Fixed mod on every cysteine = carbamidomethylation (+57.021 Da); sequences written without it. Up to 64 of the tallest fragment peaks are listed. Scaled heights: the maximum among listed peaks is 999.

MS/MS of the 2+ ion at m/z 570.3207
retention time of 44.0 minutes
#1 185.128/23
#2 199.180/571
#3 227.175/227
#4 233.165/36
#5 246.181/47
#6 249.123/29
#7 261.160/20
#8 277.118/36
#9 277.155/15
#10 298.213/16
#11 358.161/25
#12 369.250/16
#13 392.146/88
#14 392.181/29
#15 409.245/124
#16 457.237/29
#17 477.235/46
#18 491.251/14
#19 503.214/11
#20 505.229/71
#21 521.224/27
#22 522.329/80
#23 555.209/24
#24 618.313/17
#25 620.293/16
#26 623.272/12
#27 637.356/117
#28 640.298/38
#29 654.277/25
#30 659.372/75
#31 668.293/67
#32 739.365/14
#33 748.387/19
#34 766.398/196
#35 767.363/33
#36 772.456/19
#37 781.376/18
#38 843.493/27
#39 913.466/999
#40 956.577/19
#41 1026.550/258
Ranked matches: {"ILFEDIYVK": "confident, 99%"}
Elemental formula: C56H86N10O15 | Precursor error: -0.5 ppm | Share of listed intensity explained: 86% | Protein match: Pyruvate dehydrogenase E1 component subunit alpha, mitochondrial (CTHT_0069820, G0SHF3) | Precursor neutral mass: 1138.627 Da | Stretches of unproven order: V8-K9
Peak identities:
199.180: a2
227.175: b2
233.165: internal-LF-CO
246.181: y2
249.123: internal-FE-CO
261.160: internal-LF
277.118: internal-FE
277.155: internal-IY
358.161: internal-EDI
392.146: internal-FED
392.181: internal-DIY
409.245: y3
457.237: y7++
491.251: internal-DIYV
505.229: internal-LFED
521.224: internal-EDIY
522.329: y4
618.313: b5
637.356: y5
748.387: y6-H2O
766.398: y6
913.466: y7
1026.550: y8
Likely co-fragmented peptide: LALAIPNLTSK (2+, m/z 570.85): b2 185.128, b3 298.213, b4 369.250, y6 659.372, y7 772.456, y8 843.493, y9 956.577

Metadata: Species: Thermochaetoides thermophila. The sample: material: purified mitochondrial complex I. The protease here was trypsin. Instrument: Orbitrap Fusion Lumos (fragmentation by HCD).